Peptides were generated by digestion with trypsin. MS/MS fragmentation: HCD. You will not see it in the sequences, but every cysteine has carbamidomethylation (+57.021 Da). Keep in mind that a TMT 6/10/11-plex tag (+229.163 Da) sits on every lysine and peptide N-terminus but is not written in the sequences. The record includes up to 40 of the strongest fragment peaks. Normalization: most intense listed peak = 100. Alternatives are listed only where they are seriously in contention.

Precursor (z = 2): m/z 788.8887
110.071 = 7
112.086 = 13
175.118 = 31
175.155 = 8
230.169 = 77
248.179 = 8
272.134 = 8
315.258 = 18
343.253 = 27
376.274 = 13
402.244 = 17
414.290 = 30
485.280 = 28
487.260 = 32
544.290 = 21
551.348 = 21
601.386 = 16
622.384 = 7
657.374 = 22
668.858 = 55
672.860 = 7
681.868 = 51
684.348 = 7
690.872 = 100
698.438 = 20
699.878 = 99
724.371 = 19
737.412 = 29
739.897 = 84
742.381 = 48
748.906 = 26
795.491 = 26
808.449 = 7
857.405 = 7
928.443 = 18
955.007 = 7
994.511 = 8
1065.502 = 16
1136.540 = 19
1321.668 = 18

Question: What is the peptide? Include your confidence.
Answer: LAHADAADT(ph)LNR
How sure: almost certain

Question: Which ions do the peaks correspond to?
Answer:
175.118: y1
402.244: y3
343.253: b1
414.290: b2
551.348: b3
622.384: b4
737.412: b5
808.449: b6
994.511: b8
272.134: y2-NH3
485.280: y4-H3PO4
742.381: y7-H3PO4
857.405: y8-H3PO4
928.443: y9-H3PO4
1065.502: y10-H3PO4
1136.540: y11-H3PO4
315.258: a1
739.897: precursor-H3PO4++
110.071: imm(H)
112.086: imm(R-NH3)
230.169: cleaved tag

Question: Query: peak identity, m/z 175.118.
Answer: Ion y1 is the peak at m/z 175.118: the last residue (R), charge 1+.